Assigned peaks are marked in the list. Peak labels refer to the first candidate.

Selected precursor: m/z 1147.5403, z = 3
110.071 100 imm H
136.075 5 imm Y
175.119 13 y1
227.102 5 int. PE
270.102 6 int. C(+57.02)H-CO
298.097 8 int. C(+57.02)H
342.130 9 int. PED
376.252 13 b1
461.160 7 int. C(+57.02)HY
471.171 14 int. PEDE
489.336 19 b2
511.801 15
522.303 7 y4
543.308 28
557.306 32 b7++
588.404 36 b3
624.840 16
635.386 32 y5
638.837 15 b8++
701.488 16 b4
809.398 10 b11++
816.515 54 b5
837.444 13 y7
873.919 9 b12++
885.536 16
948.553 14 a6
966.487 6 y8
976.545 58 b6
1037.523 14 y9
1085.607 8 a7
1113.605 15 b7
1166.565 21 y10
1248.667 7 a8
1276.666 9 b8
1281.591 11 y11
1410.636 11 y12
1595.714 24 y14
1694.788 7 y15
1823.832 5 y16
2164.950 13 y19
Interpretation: (+304.21)-ALVLDC(+57.02)HYPEDEVGQEDEAESDIFSIR (high, 99%)
Modified residues: a TMTpro tag on the N-terminus and carbamidomethylation on C6
Elemental formula: C142[13C]7H227N35[15N]2O54S
Precursor mass error: -1.7 ppm
Explained intensity: 90%
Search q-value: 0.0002
Observed mass: 3439.599 Da

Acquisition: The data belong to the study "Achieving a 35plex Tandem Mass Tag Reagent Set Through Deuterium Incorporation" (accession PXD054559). Organism of origin: Homo sapiens. Conditions of this sample: material: cells. For digestion, trypsin was used. Fragmented by HCD.